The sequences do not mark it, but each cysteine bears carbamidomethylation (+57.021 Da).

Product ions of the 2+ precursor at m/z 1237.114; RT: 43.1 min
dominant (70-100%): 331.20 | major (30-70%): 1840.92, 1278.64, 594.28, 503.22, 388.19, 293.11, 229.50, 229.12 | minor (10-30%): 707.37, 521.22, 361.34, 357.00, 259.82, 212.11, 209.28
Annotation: 331.20 [y3], 293.11 [b2], 521.22 [b4], 388.19 [b3-H2O], 503.22 [b4-H2O], 229.12 [int(LD)]
Rank 1: EYLDIFNTSIDFDIQTQVPSK
Confidence: 0.60
Other possibilities: something unlisted - 0.40

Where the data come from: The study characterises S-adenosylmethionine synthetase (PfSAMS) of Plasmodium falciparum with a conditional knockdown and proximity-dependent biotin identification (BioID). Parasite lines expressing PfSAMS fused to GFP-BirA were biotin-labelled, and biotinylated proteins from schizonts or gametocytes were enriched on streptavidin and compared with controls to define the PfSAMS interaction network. Sample conditions: organism: Plasmodium falciparum; strain: NF54; extract: streptavidin pull-down of biotinylated proteins; method: nanoLC-MS/MS Orbitrap Exploris 480 DDA positive mode. Protease for the digest: trypsin. These are HCD spectra.